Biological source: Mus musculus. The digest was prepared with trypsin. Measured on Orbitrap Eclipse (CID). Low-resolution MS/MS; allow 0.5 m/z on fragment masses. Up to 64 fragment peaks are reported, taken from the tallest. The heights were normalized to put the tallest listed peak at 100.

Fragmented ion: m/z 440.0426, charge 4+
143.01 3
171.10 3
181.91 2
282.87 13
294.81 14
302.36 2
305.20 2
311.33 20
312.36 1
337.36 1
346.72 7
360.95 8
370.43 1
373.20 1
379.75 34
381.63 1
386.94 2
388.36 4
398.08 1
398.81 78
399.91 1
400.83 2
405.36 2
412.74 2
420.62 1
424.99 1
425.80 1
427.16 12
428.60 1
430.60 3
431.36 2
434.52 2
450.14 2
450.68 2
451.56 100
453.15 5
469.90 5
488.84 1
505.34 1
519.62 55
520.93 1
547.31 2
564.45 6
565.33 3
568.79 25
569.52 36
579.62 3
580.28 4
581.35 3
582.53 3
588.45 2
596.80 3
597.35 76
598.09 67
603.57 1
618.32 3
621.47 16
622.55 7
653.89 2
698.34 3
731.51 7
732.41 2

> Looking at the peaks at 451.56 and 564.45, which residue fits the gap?
Gap of 112.89 observed, consistent with residue mass 113.08 for leucine or isoleucine (L/I).

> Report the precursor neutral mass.
1756.141 Da. Working: subtract the proton mass 1.00728 from the m/z, then multiply by 4.

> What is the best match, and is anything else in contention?
  (+304.21)-SK(+304.21)GGVVGIK(+304.21) (prob. 99%)

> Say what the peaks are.
282.87 y2++, 311.33 y3++, 360.95 y4++, 451.56 y1, 469.90 b4++, 519.62 b5++, 564.45 y2, 568.79 b6++, 597.35 b7++, 621.47 y3, 622.55 y3 iso1

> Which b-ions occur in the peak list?
b4, b5, b6 and b7.